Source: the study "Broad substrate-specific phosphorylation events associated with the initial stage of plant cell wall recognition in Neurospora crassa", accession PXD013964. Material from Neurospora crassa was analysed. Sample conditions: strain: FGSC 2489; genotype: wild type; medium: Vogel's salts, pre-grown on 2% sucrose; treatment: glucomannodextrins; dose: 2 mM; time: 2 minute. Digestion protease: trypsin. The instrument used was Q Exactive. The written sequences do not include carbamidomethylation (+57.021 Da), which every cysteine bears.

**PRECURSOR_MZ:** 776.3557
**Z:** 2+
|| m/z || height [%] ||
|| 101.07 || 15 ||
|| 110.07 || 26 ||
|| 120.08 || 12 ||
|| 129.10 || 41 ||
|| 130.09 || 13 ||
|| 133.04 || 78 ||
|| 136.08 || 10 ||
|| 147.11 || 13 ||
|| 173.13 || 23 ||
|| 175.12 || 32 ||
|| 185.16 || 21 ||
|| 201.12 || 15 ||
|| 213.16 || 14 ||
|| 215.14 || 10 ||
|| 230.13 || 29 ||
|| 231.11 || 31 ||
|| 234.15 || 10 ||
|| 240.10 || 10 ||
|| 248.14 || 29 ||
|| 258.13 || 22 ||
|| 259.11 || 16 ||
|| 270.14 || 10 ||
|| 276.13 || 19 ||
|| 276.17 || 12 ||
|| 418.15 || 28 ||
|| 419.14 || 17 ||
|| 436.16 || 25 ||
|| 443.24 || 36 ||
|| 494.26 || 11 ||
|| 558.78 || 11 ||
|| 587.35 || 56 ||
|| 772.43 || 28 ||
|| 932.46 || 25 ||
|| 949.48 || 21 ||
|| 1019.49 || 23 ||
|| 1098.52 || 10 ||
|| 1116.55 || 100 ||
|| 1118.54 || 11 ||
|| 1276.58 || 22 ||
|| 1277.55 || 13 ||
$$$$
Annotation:
mz,ion
175.12,y1
276.17,y2
587.35,y5
772.43,y7
932.46,y8
1019.49,y9
1116.55,y10
558.78,y10++
1276.58,y11
276.13,b2
436.16,b3
1098.52,y10-H2O
258.13,b2-H2O
259.11,b2-NH3
418.15,b3-H2O
419.14,b3-NH3
101.07,a1
248.14,a2
215.14,int. TL
120.08,imm F
133.04,imm C(cam)
Match: QFCPSCGQPTLTR 0.99
Modifications: only the fixed ones
Calculated mass: 1550.6970 Da
Backbone bonds with an ion: 8 of 12
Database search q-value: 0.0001
Neutral mass: 1550.697 Da
Residues the ladder does not order: Q1-F2, G7-Q8, P9-L11